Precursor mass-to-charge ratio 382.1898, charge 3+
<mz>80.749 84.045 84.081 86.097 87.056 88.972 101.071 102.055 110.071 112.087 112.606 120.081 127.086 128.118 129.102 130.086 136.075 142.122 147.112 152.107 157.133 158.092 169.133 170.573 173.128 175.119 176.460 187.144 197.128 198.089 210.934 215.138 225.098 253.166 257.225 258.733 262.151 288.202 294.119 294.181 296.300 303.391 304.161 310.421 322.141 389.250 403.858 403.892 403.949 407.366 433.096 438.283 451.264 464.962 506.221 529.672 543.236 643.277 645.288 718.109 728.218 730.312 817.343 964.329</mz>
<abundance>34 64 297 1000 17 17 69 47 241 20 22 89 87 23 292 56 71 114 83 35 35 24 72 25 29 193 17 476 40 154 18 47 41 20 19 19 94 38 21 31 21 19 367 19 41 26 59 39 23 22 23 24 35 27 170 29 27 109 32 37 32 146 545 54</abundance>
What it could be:
* LTISSHSDER	99%
Modified residues: none
Precursor error: -3.9 ppm
Explained intensity: 59%
Backbone bonds with an ion: 7 of 9
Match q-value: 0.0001
Measured neutral mass: 1143.548 Da
Order not shown by the fragments: L1-T2, S7-D8
Peak identities:
84.05  imm(E-H2O)
86.10  imm(L/I)
102.06  imm(E)
110.07  imm(H)
112.09  imm(R-NH3)
158.09  y1-NH3
175.12  y1
187.14  a2
197.13  b2-H2O
215.14  b2
225.10  int(SH)
304.16  y2
322.14  y5²⁺
506.22  y4
643.28  y5
730.31  y6
817.34  y7

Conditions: Sample origin: Schistosoma mansoni. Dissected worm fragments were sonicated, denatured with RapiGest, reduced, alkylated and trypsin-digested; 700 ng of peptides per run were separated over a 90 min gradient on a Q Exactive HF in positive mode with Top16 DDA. Sample details: material: esophageal fragment of adult worm; time: adult, 45 days after mouse infection. Proteins were proteolysed with trypsin. Acquisition was done on Q Exactive HF.